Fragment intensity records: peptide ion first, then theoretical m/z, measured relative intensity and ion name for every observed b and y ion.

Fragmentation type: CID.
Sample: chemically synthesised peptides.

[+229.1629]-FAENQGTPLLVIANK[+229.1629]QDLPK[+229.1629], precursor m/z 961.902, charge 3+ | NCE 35
377.239:0.24 [b1];
473.328:0.03 [y2];
819.420:0.18 [b5];
829.498:0.04 [y5];
849.040:0.02 [y11(2+)];
876.441:0.11 [b6];
905.582:0.02 [y12(2+)];
977.489:0.33 [b7];
1004.632:0.04 [y14(2+)];
1033.143:0.13 [y15(2+)];
1092.133:0.09 [b16(2+)];
1097.172:0.04 [y16(2+)];
1149.646:1.00 [b17(2+)];
1154.194:0.10 [y17(2+)];
1186.756:0.04 [y6];
1187.626:0.10 [b9];
1206.189:0.30 [b18(2+)];
1218.715:0.05 [y18(2+)];
1254.715:0.19 [b19(2+)];
1300.799:0.18 [y7];
1371.836:0.15 [y8];
1399.778:0.11 [b11];
1484.920:0.10 [y9];
1512.862:0.06 [b12];
1583.989:0.08 [y10];
1697.073:0.02 [y11];
1697.942:0.03 [b14];
1907.209:0.03 [y13]

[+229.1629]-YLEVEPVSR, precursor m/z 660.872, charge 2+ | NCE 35
229.640:0.01 [y4(2+)];
262.151:0.02 [y2];
393.234:0.23 [b1];
458.272:0.90 [y4];
506.318:0.15 [b2];
587.315:0.07 [y5];
635.360:0.41 [b3];
686.383:0.29 [y6];
734.429:0.23 [b4];
815.426:0.17 [y7];
863.471:1.00 [b5];
928.510:0.31 [y8];
960.524:0.02 [b6];
1059.592:0.11 [b7];
1146.624:0.08 [b8]

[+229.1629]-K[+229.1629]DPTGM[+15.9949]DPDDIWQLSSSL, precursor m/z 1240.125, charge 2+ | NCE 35
506.282:0.03 [y5];
587.428:0.15 [b1];
634.341:0.03 [y6];
702.455:1.00 [b2];
716.363:0.10 [b9(2+)];
773.877:0.19 [b10(2+)];
799.508:0.03 [b3];
820.420:0.06 [y7];
830.419:0.14 [b11(2+)];
900.555:0.10 [b4];
923.458:0.11 [b12(2+)];
933.504:0.06 [y8];
957.577:0.06 [b5];
987.488:0.33 [b13(2+)];
1044.030:0.21 [b14(2+)];
1048.531:0.01 [y9];
1087.546:0.15 [b15(2+)];
1104.612:0.07 [b6];
1131.062:0.07 [b16(2+)];
1174.578:0.17 [b17(2+)];
1219.639:0.67 [b7];
1260.611:0.28 [y11];
1431.719:0.17 [b9];
1546.746:0.22 [b10];
1579.694:0.01 [y14];
1659.830:0.12 [b11];
1777.795:0.18 [y16];
1845.909:0.06 [b12]

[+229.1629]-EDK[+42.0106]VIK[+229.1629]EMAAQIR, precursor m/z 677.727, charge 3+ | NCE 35
288.203:0.03 [y2];
322.676:0.02 [b3(2+)];
345.192:0.02 [y6(2+)];
359.213:0.16 [b1];
372.210:0.02 [b4(2+)];
416.262:0.06 [y3];
428.753:0.01 [b5(2+)];
474.240:0.78 [b2];
487.299:0.13 [y4];
558.336:0.15 [y5];
588.342:0.14 [y8(2+)];
607.381:0.65 [b6(2+)];
644.345:0.41 [b3];
689.376:0.31 [y6];
694.418:0.18 [y10(2+)];
737.423:0.43 [b8(2+)];
743.414:0.31 [b4];
772.942:0.66 [b9(2+)];
779.471:0.89 [y11(2+)];
808.460:0.55 [b10(2+)];
818.419:0.28 [y7];
836.984:0.40 [y12(2+)];
856.498:0.18 [b5];
872.489:1.00 [b11(2+)];
929.031:0.41 [b12(2+)];
1175.677:0.06 [y8];
1213.756:0.02 [b6];
1288.761:0.03 [y9];
1387.829:0.02 [y10]

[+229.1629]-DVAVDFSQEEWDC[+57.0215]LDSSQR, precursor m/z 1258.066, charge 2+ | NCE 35
390.210:0.01 [y3];
444.266:0.17 [b2];
477.242:0.44 [y4];
515.303:0.29 [b3];
592.269:0.06 [y5];
614.371:0.23 [b4];
705.353:0.04 [y6];
729.398:1.00 [b5];
865.383:0.82 [y7];
876.466:0.18 [b6];
963.498:0.13 [b7];
980.410:0.18 [y8];
1091.557:0.10 [b8];
1166.490:0.29 [y9];
1220.600:0.23 [b9];
1295.532:0.21 [y10];
1349.642:0.30 [b10];
1424.575:0.12 [y11];
1535.722:0.17 [b11];
1552.633:0.06 [y12];
1639.665:0.22 [y13];
1650.749:0.49 [b12];
1786.734:0.66 [y14];
1810.779:0.04 [b13];
1901.761:0.24 [y15];
1923.863:0.03 [b14]